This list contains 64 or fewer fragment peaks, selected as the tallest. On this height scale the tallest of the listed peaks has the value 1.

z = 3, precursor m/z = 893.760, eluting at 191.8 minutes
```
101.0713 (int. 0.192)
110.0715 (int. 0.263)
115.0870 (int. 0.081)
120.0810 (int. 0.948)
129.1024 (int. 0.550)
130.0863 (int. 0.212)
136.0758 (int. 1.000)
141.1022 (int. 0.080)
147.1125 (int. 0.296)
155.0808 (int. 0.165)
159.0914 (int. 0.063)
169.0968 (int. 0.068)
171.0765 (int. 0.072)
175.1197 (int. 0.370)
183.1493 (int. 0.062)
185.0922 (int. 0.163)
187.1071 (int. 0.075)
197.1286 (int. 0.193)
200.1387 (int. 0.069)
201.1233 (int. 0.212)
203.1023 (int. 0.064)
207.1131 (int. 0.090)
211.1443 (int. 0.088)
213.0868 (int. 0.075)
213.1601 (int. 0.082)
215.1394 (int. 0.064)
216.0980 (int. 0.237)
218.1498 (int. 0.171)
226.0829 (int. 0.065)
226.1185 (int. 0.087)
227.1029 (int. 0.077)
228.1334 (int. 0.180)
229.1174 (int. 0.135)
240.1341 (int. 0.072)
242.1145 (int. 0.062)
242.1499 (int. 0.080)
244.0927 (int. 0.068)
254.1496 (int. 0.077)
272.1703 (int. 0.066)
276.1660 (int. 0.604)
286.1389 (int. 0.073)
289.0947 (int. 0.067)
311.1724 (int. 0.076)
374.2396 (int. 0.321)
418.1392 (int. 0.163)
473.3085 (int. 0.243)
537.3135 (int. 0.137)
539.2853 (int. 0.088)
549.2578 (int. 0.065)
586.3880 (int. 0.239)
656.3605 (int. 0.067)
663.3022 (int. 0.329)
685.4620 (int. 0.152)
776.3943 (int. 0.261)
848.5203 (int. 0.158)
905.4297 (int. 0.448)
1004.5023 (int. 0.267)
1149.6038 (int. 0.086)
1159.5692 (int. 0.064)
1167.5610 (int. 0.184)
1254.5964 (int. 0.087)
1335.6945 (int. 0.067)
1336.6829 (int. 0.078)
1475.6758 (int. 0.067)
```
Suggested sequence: TTTASLVC(+57.02)QELGYSYVELNASDTR isolated at M+1
Probability: 90%
Chemical formula: C113H180N30O43S | Theoretical neutral mass: 2677.2541 Da | Organism: Homo sapiens | Measured neutral mass: 2678.258 Da (M+1 peak)
Fragment assignments: 136.0758 (imm Y); 276.1660 (y(2)); 905.4297 (y(8)); 175.1197 (y(1)); 663.3022 (y(6)); 1004.5023 (y(9)); 776.3943 (y(7)); 101.0713 (imm Q); 1167.5610 (y(10)); 418.1392 (internal C(+57.02)QE); 185.0922 (b(2)-18); 1254.5964 (y(11)); 286.1389 (b(3)-18); 656.3605 (b(7)-18); 549.2578 (y(5)); 203.1023 (b(2))

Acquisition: Sampled organism(s): Homo sapiens. Sample details: strain: HUVEC (primary human umbilical vein endothelial cells); material: endothelial cells; treatment: interleukin 1-beta; extract: nuclear protein fraction; method: label-free DDA, Q Exactive. The protease used was trypsin. Peptide fragmentation: HCD.